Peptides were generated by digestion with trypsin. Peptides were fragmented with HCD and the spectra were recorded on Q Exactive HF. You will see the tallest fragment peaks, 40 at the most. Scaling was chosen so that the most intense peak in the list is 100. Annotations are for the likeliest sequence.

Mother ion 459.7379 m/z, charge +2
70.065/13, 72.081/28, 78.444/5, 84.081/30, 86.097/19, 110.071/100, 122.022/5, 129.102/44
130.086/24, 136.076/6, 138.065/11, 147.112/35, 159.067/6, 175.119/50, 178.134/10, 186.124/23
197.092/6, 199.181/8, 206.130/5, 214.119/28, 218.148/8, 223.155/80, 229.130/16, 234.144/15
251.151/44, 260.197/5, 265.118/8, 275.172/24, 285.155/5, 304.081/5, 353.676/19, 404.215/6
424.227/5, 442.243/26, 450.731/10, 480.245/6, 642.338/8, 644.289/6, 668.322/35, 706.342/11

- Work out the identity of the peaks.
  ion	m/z
y1	147.112
y2	218.148
y3	275.172
y4	404.215
y6	668.322
b2	251.151
y1-H2O	129.102
y1-NH3	130.086
a2	223.155
prec-H2O(2+)	450.731
internal TY	265.118
K-NH3 immonium	84.081
L/I immonium	86.097
H immonium	110.071
Y immonium	136.076

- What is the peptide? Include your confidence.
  {"HITYEGAK": "very high"}

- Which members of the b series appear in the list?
  b2.